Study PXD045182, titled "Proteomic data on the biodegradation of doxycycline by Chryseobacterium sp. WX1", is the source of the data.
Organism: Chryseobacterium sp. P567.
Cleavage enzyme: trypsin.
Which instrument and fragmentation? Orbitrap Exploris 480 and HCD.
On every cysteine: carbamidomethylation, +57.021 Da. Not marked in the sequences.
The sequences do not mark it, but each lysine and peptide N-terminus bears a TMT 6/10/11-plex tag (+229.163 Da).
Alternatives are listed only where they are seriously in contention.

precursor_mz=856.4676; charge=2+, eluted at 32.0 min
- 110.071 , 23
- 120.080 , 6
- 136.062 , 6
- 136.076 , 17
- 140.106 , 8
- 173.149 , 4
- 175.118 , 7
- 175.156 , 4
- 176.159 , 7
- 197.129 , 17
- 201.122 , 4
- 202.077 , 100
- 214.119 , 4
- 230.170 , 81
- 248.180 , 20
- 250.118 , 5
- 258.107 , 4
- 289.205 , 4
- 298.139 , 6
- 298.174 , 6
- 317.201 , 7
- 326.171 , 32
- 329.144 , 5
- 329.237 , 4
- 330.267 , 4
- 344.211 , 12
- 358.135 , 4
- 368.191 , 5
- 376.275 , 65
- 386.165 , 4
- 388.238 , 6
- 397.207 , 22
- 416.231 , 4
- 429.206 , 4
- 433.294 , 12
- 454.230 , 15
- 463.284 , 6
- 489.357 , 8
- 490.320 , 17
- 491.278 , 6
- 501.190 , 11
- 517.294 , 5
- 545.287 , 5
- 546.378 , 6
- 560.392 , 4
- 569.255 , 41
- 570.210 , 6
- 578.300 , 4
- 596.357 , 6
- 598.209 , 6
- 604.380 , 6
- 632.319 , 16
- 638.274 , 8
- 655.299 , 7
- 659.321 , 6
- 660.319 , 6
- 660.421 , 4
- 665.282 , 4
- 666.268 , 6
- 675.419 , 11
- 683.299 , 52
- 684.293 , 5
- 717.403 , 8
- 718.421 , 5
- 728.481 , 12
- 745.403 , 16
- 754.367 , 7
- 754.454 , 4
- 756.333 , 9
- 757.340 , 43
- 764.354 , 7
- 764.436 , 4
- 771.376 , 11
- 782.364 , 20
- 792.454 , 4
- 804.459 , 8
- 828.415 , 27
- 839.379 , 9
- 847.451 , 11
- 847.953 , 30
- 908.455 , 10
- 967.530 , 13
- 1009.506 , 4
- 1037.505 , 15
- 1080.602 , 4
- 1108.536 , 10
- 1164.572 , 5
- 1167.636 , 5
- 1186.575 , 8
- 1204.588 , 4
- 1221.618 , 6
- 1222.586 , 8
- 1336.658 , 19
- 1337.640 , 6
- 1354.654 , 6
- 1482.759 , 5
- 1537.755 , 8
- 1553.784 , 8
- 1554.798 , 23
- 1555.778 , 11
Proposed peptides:
1) SNNSIYEALDK (99%)
Monoisotopic mass: 1710.9194 Da | Precursor mass error: +0.7 ppm | Share of listed intensity explained: 32% | Residues whose order the peaks leave open: none
Explained peaks: 376.275 -> y1, 604.380 -> y3, 675.419 -> y4, 804.459 -> y5, 967.530 -> y6, 1080.602 -> y7, 1167.636 -> y8, 317.201 -> b1, 545.287 -> b3, 632.319 -> b4, 745.403 -> b5, 908.455 -> b6, 1037.505 -> b7, 1108.536 -> b8, 1221.618 -> b9, 1336.658 -> b10, 1204.588 -> b9-NH3, 289.205 -> a1, 517.294 -> a3, 717.403 -> a5, 1009.506 -> a7, 847.451 -> precursor-H2O^2+, 847.953 -> precursor-NH3^2+, 429.206 -> NNSI internal, 136.076 -> Y immonium, 230.170 -> whole tag